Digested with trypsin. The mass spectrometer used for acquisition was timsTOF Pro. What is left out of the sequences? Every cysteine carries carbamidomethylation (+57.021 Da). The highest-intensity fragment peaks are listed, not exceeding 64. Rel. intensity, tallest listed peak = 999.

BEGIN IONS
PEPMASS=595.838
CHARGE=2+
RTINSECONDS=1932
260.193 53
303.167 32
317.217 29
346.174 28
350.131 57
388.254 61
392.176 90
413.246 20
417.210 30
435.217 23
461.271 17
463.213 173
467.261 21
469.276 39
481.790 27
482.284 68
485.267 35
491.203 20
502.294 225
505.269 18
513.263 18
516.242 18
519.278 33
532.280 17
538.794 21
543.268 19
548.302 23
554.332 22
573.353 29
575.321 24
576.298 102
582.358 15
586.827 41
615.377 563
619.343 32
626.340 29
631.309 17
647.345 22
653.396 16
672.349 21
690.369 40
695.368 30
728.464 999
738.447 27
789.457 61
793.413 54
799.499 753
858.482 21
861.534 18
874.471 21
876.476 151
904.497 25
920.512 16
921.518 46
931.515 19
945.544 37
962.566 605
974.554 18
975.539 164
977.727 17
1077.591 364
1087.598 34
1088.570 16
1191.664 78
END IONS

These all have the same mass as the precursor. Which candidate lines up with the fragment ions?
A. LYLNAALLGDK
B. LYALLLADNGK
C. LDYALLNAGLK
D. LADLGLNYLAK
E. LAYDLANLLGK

Pick C, LDYALLNAGLK.

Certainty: high
Peaks accounted for: y2 (260.193), y3 (317.217), DYA internal (350.131), y4 (388.254), b3 (392.176), YALL internal (461.271), b4 (463.213), y9++ (481.790), y5-NH3 (485.267), y5 (502.294), a5 (548.302), b5 (576.298), precursor-H2O++ (586.827), y6 (615.377), y7 (728.464), y8 (799.499), b8 (874.471), y9-NH3 (945.544), y9 (962.566), y10 (1077.591)